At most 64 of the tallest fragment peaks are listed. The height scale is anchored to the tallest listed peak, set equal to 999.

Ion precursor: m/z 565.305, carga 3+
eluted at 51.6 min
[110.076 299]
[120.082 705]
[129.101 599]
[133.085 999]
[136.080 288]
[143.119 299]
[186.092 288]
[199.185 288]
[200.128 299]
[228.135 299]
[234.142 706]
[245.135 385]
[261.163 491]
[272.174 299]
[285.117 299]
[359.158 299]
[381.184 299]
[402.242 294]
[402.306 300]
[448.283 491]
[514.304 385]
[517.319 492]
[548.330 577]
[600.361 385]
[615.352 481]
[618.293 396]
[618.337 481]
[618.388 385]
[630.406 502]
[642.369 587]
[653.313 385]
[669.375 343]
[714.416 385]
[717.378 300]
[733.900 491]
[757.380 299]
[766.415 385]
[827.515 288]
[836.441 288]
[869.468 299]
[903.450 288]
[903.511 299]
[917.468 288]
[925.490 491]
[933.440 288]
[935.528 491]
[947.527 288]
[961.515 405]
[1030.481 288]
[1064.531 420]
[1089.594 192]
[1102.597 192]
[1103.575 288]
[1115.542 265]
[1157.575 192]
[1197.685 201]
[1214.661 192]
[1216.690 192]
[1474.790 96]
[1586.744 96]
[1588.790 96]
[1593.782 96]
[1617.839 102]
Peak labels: {"120.082": "imm F", "228.135": "b2", "517.319": "y4", "630.406": "y5", "733.900": "y12^2", "917.468": "b8", "935.528": "y8", "1064.531": "b9"}
Peptide: NLNNRFASFIDKVR, probability 90%
Molecular formula: C75H120N24O21; Monoisotopic mass: 1692.9060 Da; Intensity explained: 17%; Backbone bonds with an ion: 5 of 13; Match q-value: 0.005; Measured neutral mass: 1692.893 Da; Order not shown by the fragments: N1-L2, N3-F6, A7-S8, D11-R14

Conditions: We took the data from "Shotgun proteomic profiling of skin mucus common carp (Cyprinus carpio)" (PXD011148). The sample was obtained from Cyprinus carpio. Sample conditions: material: skin mucus; treatment: Ichthyophthirius multifiliis exposure by cohabitation; time: 9 days post-exposure; group: exposed 9 days. The protein sample was treated with trypsin for digestion. The instrument in this experiment was TripleTOF 5600.